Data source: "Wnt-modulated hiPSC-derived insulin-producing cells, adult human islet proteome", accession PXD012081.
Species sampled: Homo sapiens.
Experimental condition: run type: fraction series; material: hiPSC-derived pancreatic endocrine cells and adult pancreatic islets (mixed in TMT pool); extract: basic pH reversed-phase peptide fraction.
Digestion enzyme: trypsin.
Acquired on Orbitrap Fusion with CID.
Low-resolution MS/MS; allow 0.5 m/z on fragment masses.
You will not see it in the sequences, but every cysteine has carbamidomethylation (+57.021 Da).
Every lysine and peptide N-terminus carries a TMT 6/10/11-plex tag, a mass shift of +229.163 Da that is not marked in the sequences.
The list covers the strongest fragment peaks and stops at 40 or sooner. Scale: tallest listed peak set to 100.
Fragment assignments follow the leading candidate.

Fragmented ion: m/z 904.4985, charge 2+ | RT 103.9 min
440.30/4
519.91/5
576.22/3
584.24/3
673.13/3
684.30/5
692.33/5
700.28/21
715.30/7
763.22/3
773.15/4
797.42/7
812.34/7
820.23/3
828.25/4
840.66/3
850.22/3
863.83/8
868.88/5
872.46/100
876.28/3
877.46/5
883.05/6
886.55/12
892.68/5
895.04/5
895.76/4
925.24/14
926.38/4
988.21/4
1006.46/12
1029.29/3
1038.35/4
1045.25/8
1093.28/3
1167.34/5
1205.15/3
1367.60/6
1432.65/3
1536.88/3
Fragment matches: 715.30 b4, 925.24 b6-17, 926.38 b6-17 isotope
Matches:
#1 QIEDLNM(+15.99)TLEK (toss-up)